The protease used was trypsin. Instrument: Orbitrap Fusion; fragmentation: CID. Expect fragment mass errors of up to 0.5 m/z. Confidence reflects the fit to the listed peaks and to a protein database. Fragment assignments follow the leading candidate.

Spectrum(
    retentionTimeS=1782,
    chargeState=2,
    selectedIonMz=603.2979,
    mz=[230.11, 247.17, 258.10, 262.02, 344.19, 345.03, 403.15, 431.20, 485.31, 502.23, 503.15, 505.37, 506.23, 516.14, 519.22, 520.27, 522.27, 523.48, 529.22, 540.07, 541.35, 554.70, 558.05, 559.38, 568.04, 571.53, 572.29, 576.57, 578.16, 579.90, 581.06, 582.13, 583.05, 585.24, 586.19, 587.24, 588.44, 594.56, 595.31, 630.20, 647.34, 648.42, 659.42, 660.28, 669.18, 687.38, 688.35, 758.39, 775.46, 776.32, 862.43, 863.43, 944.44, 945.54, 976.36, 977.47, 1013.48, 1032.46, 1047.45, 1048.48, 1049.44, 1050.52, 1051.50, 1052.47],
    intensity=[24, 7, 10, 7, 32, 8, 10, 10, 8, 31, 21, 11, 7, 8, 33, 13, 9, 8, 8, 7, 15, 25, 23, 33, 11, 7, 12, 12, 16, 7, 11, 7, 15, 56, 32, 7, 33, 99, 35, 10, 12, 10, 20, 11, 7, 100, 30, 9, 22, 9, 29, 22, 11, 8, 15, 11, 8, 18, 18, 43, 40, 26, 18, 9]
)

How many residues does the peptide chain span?
8 amino acid residues.

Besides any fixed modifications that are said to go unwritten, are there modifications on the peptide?
Yes, modified as follows: a TMT 6/10/11-plex tag on the N-terminus and carbamidomethylation on C6.

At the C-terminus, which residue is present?
That is arginine (R).

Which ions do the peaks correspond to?
344.19: b1 | 431.20: b2 | 502.23: y4-17 | 519.22: y4 | 520.27: y4+i | 541.35: b3-18 | 559.38: b3 | 594.56: p-18^2 | 647.34: y5 | 659.42: a4 | 687.38: b4 | 688.35: b4+i | 758.39: y6-17 | 775.46: y6 | 776.32: y6+i | 862.43: y7 | 944.44: b6 | 945.54: b6+i | 1013.48: b7-18

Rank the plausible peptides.
(tmt)-NSQQPC(cam)SR
Conf.: secure, 99%
Close rivals: none

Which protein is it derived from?
Polyphosphoinositide phosphatase (FIG4, Q92562), residues 834 to 841.

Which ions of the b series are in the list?
b1, b2, b3, b4 and b6.

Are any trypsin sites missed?
Missed cleavages: none.

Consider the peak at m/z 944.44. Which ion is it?
The peak at m/z 944.44 comes from b6, that is, the first 6 residues (NSQQPC), charge 1+.